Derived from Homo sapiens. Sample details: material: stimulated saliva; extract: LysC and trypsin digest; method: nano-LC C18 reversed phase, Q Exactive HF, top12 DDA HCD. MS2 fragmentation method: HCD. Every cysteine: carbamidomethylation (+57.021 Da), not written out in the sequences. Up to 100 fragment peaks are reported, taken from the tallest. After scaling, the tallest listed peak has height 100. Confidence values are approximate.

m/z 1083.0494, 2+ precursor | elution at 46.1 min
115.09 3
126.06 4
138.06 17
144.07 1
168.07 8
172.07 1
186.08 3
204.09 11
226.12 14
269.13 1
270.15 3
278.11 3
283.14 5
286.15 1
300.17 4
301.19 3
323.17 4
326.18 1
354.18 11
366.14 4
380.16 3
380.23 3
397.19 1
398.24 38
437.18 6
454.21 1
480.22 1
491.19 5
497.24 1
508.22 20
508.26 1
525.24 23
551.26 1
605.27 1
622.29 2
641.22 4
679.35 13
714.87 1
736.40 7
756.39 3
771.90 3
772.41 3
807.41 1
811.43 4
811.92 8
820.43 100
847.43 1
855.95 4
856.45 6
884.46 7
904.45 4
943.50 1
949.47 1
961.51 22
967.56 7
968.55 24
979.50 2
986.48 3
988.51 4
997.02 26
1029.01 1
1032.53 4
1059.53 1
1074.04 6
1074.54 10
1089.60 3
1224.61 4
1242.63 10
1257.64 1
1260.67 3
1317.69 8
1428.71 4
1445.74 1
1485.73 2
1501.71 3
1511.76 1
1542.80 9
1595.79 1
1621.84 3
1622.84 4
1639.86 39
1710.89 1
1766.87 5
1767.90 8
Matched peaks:
- y3, 301.19
- y4, 398.24
- y8, 736.40
- y10, 961.51
- y11, 1089.60
- y13, 1260.67
- y14, 1317.69
- y15, 1445.74
- y16, 1542.80
- y16++, 771.90
- y17, 1639.86
- y17++, 820.43
- y18, 1710.89
- y18++, 855.95
- y19, 1767.90
- y19++, 884.46
- y21++, 997.02
- b2, 172.07
- b3, 269.13
- b4, 397.19
- b5, 454.21
- b6, 525.24
- b7, 622.29
- b15, 1428.71
- b16, 1485.73
- b19, 1766.87
- y4-H2O, 380.23
- y9-NH3, 847.43
- y10-H2O, 943.50
- y17-H2O, 1621.84
- y17-NH3, 1622.84
- y17-H2O++, 811.43
- y17-NH3++, 811.92
- y21-NH3++, 988.51
- b4-NH3, 380.16
- b5-NH3, 437.18
- b6-NH3, 508.22
- b7-NH3, 605.27
- a6, 497.24
- precursor-NH3++, 1074.04
- int(PQ), 226.12
- int(PQG), 283.14
- int(GNK), 300.17
- int(PPQ), 323.17
- int(PQGA), 354.18
- int(PPQGGN), 551.26
- y16++ iso1, 772.41
- y18++ iso1, 856.45
- precursor-NH3++ iso1, 1074.54
ID: GNPQGAPPQGGNKPQGPPSPPGK picked at isotope +1 - 90%
Chemical formula: C93H146N30O30
Theoretical neutral mass: 2163.0821 Da
Bond coverage: 15 of 22
Order taken from the database: G1-N2, G11-N12, P14-Q15, P17-S19, P21-K23